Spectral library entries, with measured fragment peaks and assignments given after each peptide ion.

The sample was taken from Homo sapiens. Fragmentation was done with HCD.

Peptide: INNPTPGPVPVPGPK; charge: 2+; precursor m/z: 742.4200
129.10|0.017 (y1-H2O)
167.06|0.049
171.11|0.052 (int(PT-CO))
199.11|0.049 (int(PT))
199.18|0.022
211.11|0.017 (b2-NH3)
212.10|0.129 (int(NP))
214.12|0.026
227.18|0.047
228.13|0.240 (b2)
229.09|0.047 (int(NN))
239.10|0.028
285.16|0.021
295.14|0.023 (int(NPT-H2O))
299.06|0.173
301.06|0.019
301.19|0.028 (y3)
313.15|0.061 (int(NPT))
323.21|0.044
325.15|0.024 (b3-NH3)
342.18|0.178 (b3)
344.97|0.020
351.20|0.064 (int(PGPV))
355.07|0.017
355.67|0.022
359.03|0.102
395.75|0.019 (y8++)
398.24|0.320 (y4)
415.04|0.024
448.22|0.020
472.78|0.220 (y10++)
478.23|0.021
506.23|0.049
517.28|0.017
522.27|0.017 (b5-H2O)
523.25|0.068 (b5-NH3)
540.28|0.023 (b5)
547.32|0.089 (int(PGPVPV))
562.82|0.057 (y12-H2O++)
571.83|0.026 (y12++)
572.34|0.019
594.36|0.223 (y6)
619.85|0.018 (y13-H2O++)
628.85|0.028 (y13++)
634.34|0.028
648.32|0.023
770.38|0.028
790.49|0.095 (y8)
838.45|0.020
847.51|0.082 (y9)
887.47|0.057
916.40|0.061
923.92|0.019
935.50|0.021
944.56|1.000 (y10)
957.47|0.018
971.94|0.062
1032.55|0.019
1045.61|0.051 (y11)
1046.62|0.058 (y11 13C)
1142.66|0.309 (y12)
1256.70|0.022 (y13)
1381.72|0.061
1382.71|0.061
Conf.: near certain, 99%

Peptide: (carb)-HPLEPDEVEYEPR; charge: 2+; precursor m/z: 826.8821
129.10|0.039
136.08|0.108 (imm. Y)
153.08|0.500 (a1)
175.12|0.117 (y1)
181.07|0.387 (b1)
183.15|0.257 (int(PL-CO))
200.14|0.074
211.14|0.275 (int(PL))
226.08|0.073
227.10|0.128 (int(EP))
228.13|0.058
235.12|0.328
255.15|0.096 (y2-NH3)
260.20|0.058
272.17|0.562 (y2)
278.12|0.038 (b2)
293.11|0.041 (int(EY))
312.19|0.074
330.19|0.259
340.19|0.465 (int(PLE))
341.11|0.086
342.13|0.044 (int(EPD))
346.19|0.079
348.20|0.069
353.16|0.051
359.12|0.041
373.28|0.080
374.18|0.159
441.20|0.060 (int(PDEV))
442.28|0.095
453.27|0.060
454.23|0.068
459.24|0.058
475.23|0.049
476.18|0.040
477.25|0.094
503.23|0.167
520.25|0.046 (b4)
564.28|0.139 (y4)
567.32|0.069
599.38|0.422
601.34|0.070
693.32|0.079 (y5)
716.37|0.046
736.85|0.067 (y12++)
792.39|0.092 (y6)
796.37|0.337
803.40|0.191
805.38|0.049
818.37|0.044 (parent-NH3++)
828.50|0.221
916.48|0.072
921.43|0.185 (y7)
977.51|0.147
1003.52|0.178
1036.47|0.049 (y8)
1132.56|0.095
1133.51|1.000 (y9)
1244.54|0.075 (y10-H2O)
1262.55|0.272 (y10)
1295.63|0.050
1320.58|0.051
1375.64|0.182 (y11)
1472.69|0.553 (y12)
Conf.: near certain, 99%

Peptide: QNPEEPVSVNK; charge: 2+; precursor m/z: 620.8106
129.10|0.159 (y1-H2O)
130.09|0.030 (y1-NH3)
147.11|0.067 (y1)
181.06|0.147
183.15|0.061
197.10|0.086
198.09|0.300
199.11|0.073 (int(PE-CO))
209.06|0.117
213.99|0.231
215.11|0.029 (a2)
225.10|0.279 (b2-H2O)
226.08|0.346 (b2-NH3)
226.12|0.079
227.10|0.269 (int(PE))
230.01|0.107
231.02|0.124
232.00|0.076
243.11|0.339 (b2)
244.13|0.058 (y2-NH3)
255.02|0.240
261.16|0.248 (y2)
271.01|0.100
273.03|0.032
275.01|0.295
284.01|0.086
288.04|0.039
289.03|0.151
295.14|0.031
299.99|0.079
317.02|0.360
323.14|0.095 (b3-NH3)
334.91|0.028
356.14|0.337 (int(PEE))
360.22|0.074 (y3)
365.22|0.032
428.92|0.100
435.15|0.081
447.26|0.235 (y4)
452.18|0.127 (b4-NH3)
490.75|0.124 (y9-H2O++)
496.99|0.034
499.76|0.510 (y9++)
514.75|0.070
524.91|0.134
552.26|0.066 (int(PEEPV))
564.19|0.029
580.24|0.102 (b5-H2O)
592.32|0.220
599.30|0.069
603.29|0.037
611.81|0.454 (parent-H2O++)
639.30|0.033 (int(PEEPVS))
643.38|1.000 (y6)
720.36|0.039
738.37|0.077
754.41|0.100 (y7-H2O)
772.42|0.230 (y7)
777.37|0.035
901.46|0.103 (y8)
980.49|0.030
998.52|0.978 (y9)
1028.50|0.030
1029.51|0.036
Conf.: near certain, 99%